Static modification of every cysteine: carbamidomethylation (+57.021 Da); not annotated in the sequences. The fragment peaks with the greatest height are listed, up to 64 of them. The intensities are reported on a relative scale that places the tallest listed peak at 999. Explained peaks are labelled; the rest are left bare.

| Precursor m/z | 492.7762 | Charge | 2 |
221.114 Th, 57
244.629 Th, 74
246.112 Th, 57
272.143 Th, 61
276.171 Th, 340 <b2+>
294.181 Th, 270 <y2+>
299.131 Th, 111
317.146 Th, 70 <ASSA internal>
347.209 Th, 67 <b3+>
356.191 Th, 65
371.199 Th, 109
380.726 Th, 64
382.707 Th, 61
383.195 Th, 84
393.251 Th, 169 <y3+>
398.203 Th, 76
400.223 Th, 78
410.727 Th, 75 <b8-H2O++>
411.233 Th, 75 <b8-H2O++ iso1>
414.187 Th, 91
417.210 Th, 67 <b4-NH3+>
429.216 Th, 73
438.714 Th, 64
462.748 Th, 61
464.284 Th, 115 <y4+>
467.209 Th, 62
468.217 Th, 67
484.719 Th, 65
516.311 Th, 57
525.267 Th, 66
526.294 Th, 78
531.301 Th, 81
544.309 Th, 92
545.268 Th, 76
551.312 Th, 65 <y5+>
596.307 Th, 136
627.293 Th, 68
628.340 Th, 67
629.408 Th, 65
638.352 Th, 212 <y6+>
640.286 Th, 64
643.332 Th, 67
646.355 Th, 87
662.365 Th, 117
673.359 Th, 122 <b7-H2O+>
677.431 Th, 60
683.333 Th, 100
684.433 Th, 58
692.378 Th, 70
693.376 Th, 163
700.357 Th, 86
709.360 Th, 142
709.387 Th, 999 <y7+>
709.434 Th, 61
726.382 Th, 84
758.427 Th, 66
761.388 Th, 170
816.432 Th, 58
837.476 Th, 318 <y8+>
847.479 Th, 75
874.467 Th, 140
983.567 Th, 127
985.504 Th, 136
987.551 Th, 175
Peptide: FKASSAVFK
Match confidence: 99%
Calculated monoisotopic mass: 983.5440 Da | Mass error: -6.3 ppm | Cleavages seen: 7 of 8 | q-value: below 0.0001 | Source protein: Histidinol-phosphate aminotransferase (hisC, Q9S5G6) | Residues: 304-312 | Organism: Escherichia coli | Order not fixed by the main ion series: F8-K9

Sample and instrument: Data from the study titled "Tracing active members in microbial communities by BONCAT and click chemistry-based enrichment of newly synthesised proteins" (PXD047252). Species in the dataset: Saccharomyces cerevisiae and Escherichia coli str. K-12 substr. W3110. Sample conditions: extract: newly synthesised protein eluate (amino acid-blocked streptavidin beads). The protease here was trypsin. Instrument of acquisition: Bruker Daltonics timsTOF series.